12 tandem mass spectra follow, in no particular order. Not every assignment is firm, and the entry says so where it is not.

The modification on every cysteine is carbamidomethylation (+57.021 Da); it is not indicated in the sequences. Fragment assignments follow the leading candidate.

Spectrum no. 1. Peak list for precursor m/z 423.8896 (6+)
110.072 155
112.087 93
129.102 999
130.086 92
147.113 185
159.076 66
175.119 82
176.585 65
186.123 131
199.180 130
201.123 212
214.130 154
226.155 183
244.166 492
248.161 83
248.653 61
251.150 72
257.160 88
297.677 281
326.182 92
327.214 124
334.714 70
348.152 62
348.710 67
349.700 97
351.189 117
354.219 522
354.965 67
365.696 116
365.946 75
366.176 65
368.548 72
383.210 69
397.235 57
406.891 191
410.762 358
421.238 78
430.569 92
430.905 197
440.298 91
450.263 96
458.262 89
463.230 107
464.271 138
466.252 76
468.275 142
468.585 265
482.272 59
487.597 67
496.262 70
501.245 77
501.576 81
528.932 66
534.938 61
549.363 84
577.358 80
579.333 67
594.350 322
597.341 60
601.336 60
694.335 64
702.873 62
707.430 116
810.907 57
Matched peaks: none
Rank 1: unknown

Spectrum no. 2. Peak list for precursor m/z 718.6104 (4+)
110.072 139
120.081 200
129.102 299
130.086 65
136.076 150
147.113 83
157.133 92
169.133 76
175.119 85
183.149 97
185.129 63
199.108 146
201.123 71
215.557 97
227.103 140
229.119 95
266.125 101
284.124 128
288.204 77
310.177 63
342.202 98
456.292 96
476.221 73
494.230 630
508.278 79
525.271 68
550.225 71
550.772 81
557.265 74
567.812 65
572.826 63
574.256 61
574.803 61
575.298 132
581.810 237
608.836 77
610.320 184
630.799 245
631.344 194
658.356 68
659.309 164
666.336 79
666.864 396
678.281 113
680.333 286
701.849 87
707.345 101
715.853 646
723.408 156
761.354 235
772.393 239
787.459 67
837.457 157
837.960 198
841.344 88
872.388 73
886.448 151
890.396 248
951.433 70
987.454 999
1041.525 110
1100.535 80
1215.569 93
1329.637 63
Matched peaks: y1+ at 147.113 | y2+ at 310.177 | y4+ at 575.298 | y6+ at 761.354 | y7+ at 890.396 | y8+ at 987.454 | y8++ at 494.230 | y9+ at 1100.535 | y9++ at 550.772 | y10+ at 1215.569 | b9++ at 557.265 | b10++ at 630.799 | b11++ at 680.333 | b12++ at 715.853 | b13++ at 772.393 | b15++ at 886.448 | y1-H2O+ at 129.102 | y1-NH3+ at 130.086 | y7-H2O+ at 872.388 | b7-H3PO4+ at 787.459 | b9-H3PO4++ at 508.278 | b10-H3PO4++ at 581.810 | b11-H3PO4++ at 631.344 | b12-H3PO4++ at 666.864 | b12-NH3++ at 707.345 | b13-H3PO4++ at 723.408 | b15-H3PO4++ at 837.457 | a2+ at 183.149 | AI-CO internal at 157.133 | AI internal at 185.129 | PE-CO internal at 199.108 | LD-CO internal at 201.123 | PE internal at 227.103 | LD internal at 229.119 | HQ internal at 266.125 | PEG internal at 284.124 | ILD internal at 342.202 | PEGEH internal at 550.225 | PEGEHQ internal at 678.281 | immonium H at 110.072 | immonium F at 120.081 | immonium Y at 136.076 | b15-H3PO4++ M+1 at 837.960
Rank 1: LPLTRS(+79.97)HNNFVAILDLPEGEHQYK [0.55]; else LPLT(+79.97)RSHNNFVAILDLPEGEHQYK [0.40]
Positional isomers that this scan does not fully resolve.

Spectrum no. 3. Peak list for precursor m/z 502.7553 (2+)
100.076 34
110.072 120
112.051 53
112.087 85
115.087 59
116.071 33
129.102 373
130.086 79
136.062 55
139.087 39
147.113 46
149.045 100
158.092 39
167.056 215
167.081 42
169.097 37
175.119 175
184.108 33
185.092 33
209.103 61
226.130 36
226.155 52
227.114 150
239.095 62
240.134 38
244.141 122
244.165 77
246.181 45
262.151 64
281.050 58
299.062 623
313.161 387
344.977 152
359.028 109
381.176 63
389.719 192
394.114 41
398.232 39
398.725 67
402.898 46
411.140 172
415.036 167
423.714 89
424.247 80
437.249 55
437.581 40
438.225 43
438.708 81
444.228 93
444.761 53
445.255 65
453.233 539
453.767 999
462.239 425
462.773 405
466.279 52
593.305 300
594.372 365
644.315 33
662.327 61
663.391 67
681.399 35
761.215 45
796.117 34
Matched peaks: y1+ at 147.113 | y2+ at 244.165 | y5+ at 594.372 | b2+ at 244.141 | b3+ at 411.140 | b6++ at 381.176 | y1-H2O+ at 129.102 | y1-NH3+ at 130.086 | y2-H2O+ at 226.155 | b2-H2O+ at 226.130 | b2-NH3+ at 227.114 | b3-H3PO4+ at 313.161 | b3-NH3+ at 394.114 | prec-H3PO4++ at 453.767 | immonium R-NH3 at 112.087
Rank 1: SRS(+79.97)PPRPK [0.99]
Modifications: phosphorylation on S3
Error: -0.4 ppm
Residues the ladder does not order: S1-R2, P4-R6

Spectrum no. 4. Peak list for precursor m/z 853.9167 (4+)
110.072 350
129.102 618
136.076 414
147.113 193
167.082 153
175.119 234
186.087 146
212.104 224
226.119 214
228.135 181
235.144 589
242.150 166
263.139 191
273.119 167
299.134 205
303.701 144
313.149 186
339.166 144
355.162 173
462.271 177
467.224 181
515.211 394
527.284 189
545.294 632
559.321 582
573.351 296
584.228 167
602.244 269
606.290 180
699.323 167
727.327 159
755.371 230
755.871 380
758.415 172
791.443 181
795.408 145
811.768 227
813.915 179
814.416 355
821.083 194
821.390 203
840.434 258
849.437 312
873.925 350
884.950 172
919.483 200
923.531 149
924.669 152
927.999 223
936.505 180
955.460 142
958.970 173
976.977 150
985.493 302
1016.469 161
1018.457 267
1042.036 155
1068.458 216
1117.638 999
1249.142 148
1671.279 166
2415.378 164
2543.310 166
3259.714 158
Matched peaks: none
Rank 1: no reliable match

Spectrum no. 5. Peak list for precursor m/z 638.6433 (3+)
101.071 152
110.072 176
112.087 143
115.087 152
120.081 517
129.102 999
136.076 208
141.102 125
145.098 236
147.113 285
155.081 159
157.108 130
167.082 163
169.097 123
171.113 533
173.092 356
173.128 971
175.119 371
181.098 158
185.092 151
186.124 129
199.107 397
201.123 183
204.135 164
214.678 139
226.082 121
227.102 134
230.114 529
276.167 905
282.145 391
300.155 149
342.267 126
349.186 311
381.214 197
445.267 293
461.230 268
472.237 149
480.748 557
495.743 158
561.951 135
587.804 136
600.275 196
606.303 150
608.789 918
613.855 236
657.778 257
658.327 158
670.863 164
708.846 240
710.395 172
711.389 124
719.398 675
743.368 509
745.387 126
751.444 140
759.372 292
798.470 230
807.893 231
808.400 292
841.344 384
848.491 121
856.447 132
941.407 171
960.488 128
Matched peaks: none
Rank 1: no confident match

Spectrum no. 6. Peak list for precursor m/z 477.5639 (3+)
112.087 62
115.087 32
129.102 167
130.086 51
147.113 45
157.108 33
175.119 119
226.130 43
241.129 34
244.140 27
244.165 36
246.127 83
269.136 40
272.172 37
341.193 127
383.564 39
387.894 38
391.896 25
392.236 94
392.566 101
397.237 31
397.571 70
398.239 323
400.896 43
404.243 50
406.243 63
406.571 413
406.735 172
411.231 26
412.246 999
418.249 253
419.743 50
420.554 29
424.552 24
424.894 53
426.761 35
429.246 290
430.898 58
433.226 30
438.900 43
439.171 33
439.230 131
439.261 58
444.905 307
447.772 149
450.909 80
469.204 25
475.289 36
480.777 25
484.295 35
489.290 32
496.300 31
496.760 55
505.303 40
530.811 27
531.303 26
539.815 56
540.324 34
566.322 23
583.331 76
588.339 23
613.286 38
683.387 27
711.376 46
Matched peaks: none
Rank 1: not identified

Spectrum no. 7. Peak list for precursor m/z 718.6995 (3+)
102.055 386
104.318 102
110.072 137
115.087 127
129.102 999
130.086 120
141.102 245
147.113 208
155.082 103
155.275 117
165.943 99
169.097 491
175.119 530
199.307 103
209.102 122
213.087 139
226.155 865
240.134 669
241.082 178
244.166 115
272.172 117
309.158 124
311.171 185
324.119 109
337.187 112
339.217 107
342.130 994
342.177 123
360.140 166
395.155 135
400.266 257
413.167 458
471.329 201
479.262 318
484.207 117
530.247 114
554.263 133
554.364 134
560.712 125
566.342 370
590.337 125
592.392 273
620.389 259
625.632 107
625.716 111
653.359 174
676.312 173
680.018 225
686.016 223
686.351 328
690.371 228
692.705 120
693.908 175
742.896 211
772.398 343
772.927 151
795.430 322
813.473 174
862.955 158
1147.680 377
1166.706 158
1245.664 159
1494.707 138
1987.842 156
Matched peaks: none
Rank 1: no peptide assigned

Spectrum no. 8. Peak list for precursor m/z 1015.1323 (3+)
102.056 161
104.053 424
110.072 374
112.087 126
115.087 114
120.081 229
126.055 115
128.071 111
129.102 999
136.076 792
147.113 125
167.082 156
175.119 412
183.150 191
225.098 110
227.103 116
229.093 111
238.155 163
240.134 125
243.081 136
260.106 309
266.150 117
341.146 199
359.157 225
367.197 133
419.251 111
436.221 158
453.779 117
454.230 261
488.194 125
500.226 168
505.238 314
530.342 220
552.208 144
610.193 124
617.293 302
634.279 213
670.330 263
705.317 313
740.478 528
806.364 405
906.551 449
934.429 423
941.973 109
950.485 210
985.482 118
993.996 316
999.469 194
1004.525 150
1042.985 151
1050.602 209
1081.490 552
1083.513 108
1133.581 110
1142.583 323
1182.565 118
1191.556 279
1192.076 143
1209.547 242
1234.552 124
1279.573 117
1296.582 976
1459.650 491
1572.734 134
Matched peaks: none
Rank 1: unknown

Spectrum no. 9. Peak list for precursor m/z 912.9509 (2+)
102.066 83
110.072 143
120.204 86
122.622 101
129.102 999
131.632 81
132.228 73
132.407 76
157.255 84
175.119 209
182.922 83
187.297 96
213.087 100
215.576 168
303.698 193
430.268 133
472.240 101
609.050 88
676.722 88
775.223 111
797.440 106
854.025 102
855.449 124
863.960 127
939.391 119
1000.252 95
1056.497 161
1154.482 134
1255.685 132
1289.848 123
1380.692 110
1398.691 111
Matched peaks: none
Rank 1: no reliable match

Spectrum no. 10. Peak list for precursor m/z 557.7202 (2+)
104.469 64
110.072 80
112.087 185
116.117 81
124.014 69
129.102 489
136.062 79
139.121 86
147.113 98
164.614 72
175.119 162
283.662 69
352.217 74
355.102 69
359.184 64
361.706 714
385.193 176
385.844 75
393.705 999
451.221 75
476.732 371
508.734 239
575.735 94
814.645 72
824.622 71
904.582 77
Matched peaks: none
Rank 1: none found

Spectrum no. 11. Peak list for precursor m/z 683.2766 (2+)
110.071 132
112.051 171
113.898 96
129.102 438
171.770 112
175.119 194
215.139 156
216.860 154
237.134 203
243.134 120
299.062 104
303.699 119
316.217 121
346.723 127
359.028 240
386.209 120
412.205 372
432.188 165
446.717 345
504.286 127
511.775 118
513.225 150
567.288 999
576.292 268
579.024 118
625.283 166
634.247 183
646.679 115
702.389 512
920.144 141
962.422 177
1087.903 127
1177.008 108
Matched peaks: none
Rank 1: no confident match

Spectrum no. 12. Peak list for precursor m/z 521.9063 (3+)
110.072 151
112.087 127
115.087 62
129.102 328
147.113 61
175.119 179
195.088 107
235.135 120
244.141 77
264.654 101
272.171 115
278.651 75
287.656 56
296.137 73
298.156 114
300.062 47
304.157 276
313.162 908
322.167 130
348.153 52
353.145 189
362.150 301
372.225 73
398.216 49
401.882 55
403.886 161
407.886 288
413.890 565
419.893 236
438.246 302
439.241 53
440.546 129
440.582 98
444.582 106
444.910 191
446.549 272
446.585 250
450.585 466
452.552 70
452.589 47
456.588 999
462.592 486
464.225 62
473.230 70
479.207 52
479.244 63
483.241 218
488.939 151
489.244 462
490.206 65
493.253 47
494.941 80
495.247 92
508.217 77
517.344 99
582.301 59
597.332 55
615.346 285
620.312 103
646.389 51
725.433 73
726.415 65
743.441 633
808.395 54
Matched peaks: y1+ at 147.113 | y4+ at 517.344 | y5+ at 646.389 | y6+ at 743.441 | y6++ at 372.225 | b2+ at 244.141 | y1-H2O+ at 129.102 | y6-H2O+ at 725.433 | y6-NH3+ at 726.415 | b3-H3PO4+ at 313.162 | b4-H3PO4++ at 235.135 | b5-H3PO4++ at 278.651 | b6-H3PO4++ at 362.150 | prec-H3PO4+++ at 489.244 | PELTR internal at 597.332 | immonium R-NH3 at 112.087
Rank 1: RSS(+79.97)RSS(+79.97)PELTRK [0.60]; else RSSRS(+79.97)S(+79.97)PELTRK [0.25]; else RS(+79.97)SRSS(+79.97)PELTRK [0.10]
Positional isomers that this scan does not fully resolve.

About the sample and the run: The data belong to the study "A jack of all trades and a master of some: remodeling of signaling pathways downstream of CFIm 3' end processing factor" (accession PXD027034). The origin of the sample is Homo sapiens. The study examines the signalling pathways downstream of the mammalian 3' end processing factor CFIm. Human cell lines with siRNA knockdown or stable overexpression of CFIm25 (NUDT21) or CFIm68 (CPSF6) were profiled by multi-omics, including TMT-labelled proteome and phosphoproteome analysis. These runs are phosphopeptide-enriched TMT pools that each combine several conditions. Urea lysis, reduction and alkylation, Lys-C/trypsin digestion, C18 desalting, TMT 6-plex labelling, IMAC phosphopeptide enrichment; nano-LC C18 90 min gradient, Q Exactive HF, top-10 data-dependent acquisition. Instrument of acquisition: Q Exactive HF.